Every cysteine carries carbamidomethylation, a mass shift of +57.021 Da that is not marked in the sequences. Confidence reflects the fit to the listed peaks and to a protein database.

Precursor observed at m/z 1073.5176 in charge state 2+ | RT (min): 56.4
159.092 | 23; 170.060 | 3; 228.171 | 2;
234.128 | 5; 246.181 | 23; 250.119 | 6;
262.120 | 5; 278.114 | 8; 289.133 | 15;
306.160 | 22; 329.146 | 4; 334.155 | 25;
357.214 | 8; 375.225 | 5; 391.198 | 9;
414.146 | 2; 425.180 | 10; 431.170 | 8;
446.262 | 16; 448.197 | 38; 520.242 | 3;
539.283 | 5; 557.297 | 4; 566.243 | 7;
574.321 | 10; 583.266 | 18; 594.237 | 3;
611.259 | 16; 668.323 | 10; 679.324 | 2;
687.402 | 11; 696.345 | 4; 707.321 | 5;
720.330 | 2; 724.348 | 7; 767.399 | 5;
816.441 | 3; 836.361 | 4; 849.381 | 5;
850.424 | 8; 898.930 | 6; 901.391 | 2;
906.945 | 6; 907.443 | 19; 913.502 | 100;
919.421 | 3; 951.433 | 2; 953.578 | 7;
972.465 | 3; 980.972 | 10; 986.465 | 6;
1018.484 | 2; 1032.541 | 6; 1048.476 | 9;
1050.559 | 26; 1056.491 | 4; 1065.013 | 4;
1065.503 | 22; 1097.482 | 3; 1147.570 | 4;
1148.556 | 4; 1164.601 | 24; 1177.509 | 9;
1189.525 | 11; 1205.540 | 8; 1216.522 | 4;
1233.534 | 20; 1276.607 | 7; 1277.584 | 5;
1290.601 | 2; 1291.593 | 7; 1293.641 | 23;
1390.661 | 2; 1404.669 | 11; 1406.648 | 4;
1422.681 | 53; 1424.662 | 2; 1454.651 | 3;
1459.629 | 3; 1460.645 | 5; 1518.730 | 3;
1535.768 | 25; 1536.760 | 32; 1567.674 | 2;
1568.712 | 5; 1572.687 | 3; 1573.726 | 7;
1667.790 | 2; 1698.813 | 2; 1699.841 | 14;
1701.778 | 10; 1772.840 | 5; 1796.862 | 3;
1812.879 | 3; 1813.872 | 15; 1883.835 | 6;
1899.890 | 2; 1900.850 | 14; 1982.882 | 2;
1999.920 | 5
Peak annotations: [(159.092, "imm(W)"), (228.171, "y2-18"), (246.181, "y2"), (250.119, "int NY-28"), (262.120, "int FN"), (278.114, "int NY"), (306.160, "a2"), (329.146, "int QAE"), (334.155, "b2"), (357.214, "y3-18"), (375.225, "y3"), (391.198, "int NYI"), (425.180, "int FNY"), (431.170, "b3-17"), (446.262, "y4"), (448.197, "b3"), (520.242, "int NYIE"), (539.283, "int PEIQA"), (557.297, "y5-17"), (574.321, "y5"), (583.266, "a4"), (594.237, "b4-17"), (611.259, "b4"), (668.323, "int PEIQAE"), (687.402, "y6"), (696.345, "a5"), (707.321, "b5-17"), (724.348, "b5"), (816.441, "y7"), (836.361, "b6-17"), (906.945, "y15^2"), (913.502, "y8"), (1032.541, "y9-18"), (1050.559, "y9"), (1065.013, "precursor-17^2"), (1147.570, "y10-17"), (1164.601, "y10"), (1205.540, "a9"), (1216.522, "b9-17"), (1233.534, "b9"), (1276.607, "y11-17"), (1293.641, "y11"), (1404.669, "y12-18"), (1422.681, "y12"), (1459.629, "b11"), (1460.645, "b11 isotope"), (1518.730, "y13-17"), (1535.768, "y13"), (1536.760, "y13 isotope"), (1698.813, "y14"), (1812.879, "y15"), (1883.835, "b15-17"), (1900.850, "b15"), (1982.882, "b16-17"), (1999.920, "b16")]
Proposed sequence: WFNYIEENHPEIQAEVK, confident, 99%
Modifications: none; Calculated monoisotopic mass: 2145.0167 Da; Backbone bonds with an ion: 15 of 16; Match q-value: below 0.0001; Protein match: glutamate--tRNA ligase (SMACR_05130, A0A8S8ZMM9); Measured neutral mass: 2145.021 Da

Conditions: Organism(s): Sordaria macrospora. Sample details: strain: R19027 (wild type); genotype: wild type; genome: PRJNA391581; material: mycelium; time: 7 days; medium: BMM liquid medium; method: trypsin digestion, pH 8. The digestion used trypsin.